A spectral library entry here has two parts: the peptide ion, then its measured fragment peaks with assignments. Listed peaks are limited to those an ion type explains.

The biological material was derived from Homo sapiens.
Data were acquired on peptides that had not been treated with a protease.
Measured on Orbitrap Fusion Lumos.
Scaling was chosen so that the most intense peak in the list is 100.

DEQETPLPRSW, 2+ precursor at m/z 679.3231
101.071 ... 3 [imm Q] | 159.091 ... 1 [imm W] | 217.082 ... 8 [a2+] | 245.076 ... 7 [b2+] | 258.108 ... 8 [int(EQ)]
341.144 ... 3 [int(QET-H2O)] | 355.123 ... 2 [b3-H2O+] | 359.155 ... 5 [int(QET)] | 373.134 ... 9 [b3+] | 378.213 ... 1 [y6++]
448.230 ... 2 [y3+] | 474.181 ... 1 [a4+] | 502.177 ... 10 [b4+] | 528.256 ... 2 [y4-NH3+] | 545.282 ... 33 [y4+]
585.213 ... 4 [b5-H2O+] | 586.203 ... 1 [b5-NH3+] | 603.223 ... 6 [b5+] | 658.364 ... 3 [y5+] | 682.269 ... 1 [b6-H2O+]
755.418 ... 100 [y6+] | 795.349 ... 2 [b7-H2O+] | 813.361 ... 3 [b7+] | 856.465 ... 37 [y7+] | 967.497 ... 6 [y8-H2O+]
985.509 ... 20 [y8+] | 1095.553 ... 12 [y9-H2O+] | 1113.567 ... 4 [y9+]
Posterior probability: 0.99

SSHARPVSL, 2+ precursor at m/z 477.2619
110.071 ... 13 [imm H] | 132.102 ... 5 [y1+] | 147.076 ... 4 [a2+] | 175.071 ... 1 [b2+] | 197.128 ... 1 [int(PV)]
219.134 ... 8 [y2+] | 225.098 ... 2 [int(SH)] | 270.137 ... 1 [b5++] | 294.119 ... 3 [b3-H2O+] | 312.129 ... 6 [b3+]
415.254 ... 1 [y4+] | 539.268 ... 6 [b5+] | 571.357 ... 9 [y5+] | 636.319 ... 4 [b6+] | 642.392 ... 58 [y6+]
707.390 ... 13 [a7+] | 718.367 ... 1 [b7-NH3+] | 735.388 ... 19 [b7+] | 779.451 ... 100 [y7+] | 804.409 ... 2 [b8-H2O+]
822.414 ... 11 [b8+] | 866.482 ... 13 [y8+] | 953.513 ... 45 [precursor+]
Posterior probability: 0.99

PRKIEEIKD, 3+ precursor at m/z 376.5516
134.045 ... 27 [y1+] | 237.134 ... 3 [b2-NH3+] | 245.113 ... 6 [y2-NH3+] | 254.161 ... 17 [b2+] | 262.139 ... 24 [y2+]
365.230 ... 4 [b3-NH3+] | 370.548 ... 8 [precursor-H2O+++] | 372.176 ... 3 [int(IEE)] | 382.256 ... 34 [b3+] | 467.345 ... 50 [a4+]
477.328 ... 15 [b4-H2O+] | 485.260 ... 3 [int(IEEI)] | 486.256 ... 7 [y4-H2O+] | 495.340 ... 21 [b4+] | 504.266 ... 6 [y4+]
596.388 ... 10 [a5+] | 606.372 ... 10 [b5-H2O+] | 615.299 ... 7 [y5-H2O+] | 624.383 ... 23 [b5+] | 633.309 ... 10 [y5+]
725.431 ... 28 [a6+] | 735.415 ... 20 [b6-H2O+] | 736.403 ... 5 [b6-NH3+] | 753.426 ... 100 [b6+] | 838.515 ... 90 [a7+]
848.499 ... 8 [b7-H2O+] | 866.510 ... 46 [b7+] | 977.580 ... 2 [b8-NH3+] | 994.606 ... 12 [b8+] | 1030.587 ... 2 [y8+]
1127.640 ... 93 [precursor+]
Posterior probability: 0.99